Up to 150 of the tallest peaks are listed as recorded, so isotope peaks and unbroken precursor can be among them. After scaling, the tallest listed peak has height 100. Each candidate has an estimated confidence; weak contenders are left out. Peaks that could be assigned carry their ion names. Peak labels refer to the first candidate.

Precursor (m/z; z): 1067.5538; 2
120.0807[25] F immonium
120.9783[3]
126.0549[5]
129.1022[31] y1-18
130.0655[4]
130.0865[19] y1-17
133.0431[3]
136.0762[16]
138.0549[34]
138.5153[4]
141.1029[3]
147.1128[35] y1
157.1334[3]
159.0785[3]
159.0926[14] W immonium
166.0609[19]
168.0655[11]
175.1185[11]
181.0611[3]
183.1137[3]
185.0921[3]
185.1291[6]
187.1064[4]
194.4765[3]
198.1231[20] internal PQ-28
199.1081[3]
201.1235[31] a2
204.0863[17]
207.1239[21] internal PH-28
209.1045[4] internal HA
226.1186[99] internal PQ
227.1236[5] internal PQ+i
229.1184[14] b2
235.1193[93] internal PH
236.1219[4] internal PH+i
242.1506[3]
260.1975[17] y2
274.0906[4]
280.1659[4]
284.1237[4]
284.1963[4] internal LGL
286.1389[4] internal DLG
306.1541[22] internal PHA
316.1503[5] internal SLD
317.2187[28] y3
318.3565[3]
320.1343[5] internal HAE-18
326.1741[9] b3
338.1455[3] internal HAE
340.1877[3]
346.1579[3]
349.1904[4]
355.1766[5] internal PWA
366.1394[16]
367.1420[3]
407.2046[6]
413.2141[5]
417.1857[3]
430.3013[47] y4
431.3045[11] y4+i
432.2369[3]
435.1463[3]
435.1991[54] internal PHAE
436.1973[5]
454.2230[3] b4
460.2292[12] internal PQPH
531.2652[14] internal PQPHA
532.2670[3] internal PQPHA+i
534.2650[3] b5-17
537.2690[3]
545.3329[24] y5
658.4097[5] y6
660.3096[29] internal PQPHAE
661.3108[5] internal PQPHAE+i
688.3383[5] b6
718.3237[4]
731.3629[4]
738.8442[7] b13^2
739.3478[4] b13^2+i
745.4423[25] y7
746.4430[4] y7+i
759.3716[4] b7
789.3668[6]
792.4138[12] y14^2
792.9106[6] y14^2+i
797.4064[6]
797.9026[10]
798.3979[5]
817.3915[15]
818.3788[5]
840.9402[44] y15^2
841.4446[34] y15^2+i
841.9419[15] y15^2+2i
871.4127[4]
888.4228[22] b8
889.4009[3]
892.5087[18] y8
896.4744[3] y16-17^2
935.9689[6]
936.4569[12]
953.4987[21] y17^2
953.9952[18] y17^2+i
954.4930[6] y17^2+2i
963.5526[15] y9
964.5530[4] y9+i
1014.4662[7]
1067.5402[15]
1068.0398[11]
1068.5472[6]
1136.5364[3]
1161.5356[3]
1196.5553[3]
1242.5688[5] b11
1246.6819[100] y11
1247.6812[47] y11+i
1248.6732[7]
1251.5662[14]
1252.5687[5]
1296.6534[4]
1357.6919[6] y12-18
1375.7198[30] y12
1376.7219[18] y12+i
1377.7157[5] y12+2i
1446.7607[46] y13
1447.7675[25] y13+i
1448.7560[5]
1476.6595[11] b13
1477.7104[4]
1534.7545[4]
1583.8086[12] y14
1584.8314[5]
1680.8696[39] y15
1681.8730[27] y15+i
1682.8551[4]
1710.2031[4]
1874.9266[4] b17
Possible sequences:
1. DIPQPHAEPWAFSLDLGLK (very strong, 99%)
Modifications: none
Precursor error: +1.7 ppm
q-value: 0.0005
From protein: Sex hormone-binding globulin (SHBG, P04278)
Residues: 239-257

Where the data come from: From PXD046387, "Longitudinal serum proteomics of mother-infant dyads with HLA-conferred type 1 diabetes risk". Taxon: Homo sapiens. Serum diluted in 8 M urea, reduced (DTT), alkylated (IAA), trypsin digested, SepPak desalted; 500 ng on EASY-nLC 1200 with 40 cm C18 column, Q Exactive HF, data-dependent top-15 HCD. Recorded for this sample: material: serum; clinical group: HLA-conferred type 1 diabetes risk. Digestion of the proteins employed trypsin. These are HCD spectra acquired on Q Exactive HF.